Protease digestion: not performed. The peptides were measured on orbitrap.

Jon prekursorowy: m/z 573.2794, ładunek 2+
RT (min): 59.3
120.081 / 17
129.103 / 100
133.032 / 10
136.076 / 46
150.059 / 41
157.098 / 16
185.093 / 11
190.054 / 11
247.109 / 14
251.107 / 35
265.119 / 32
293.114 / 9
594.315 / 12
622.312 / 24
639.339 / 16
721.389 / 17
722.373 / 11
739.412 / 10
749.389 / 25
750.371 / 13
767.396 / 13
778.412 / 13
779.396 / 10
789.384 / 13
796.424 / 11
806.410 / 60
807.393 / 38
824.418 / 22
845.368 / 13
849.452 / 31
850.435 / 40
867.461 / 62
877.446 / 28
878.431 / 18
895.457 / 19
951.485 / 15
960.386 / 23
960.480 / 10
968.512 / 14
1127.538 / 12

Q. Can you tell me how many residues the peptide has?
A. Length: 10 residues.

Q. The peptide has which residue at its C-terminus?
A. Methionine (M).

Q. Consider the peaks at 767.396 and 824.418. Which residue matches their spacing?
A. That is a gap of 57.022, so it matches glycine (G) (residue mass 57.021).

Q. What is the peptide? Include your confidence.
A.
1. QPRWAQGATM - 99%

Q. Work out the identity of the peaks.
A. y1 150.06, y2 251.11, b5-NH3 622.31, b5 639.34, b6-H2O 749.39, b6-NH3 750.37, b6 767.40, a7 796.42, b7-H2O 806.41, b7-NH3 807.39, b7 824.42, a8 867.46, b8-H2O 877.45, b8-NH3 878.43, b8 895.46

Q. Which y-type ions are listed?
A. y1 and y2.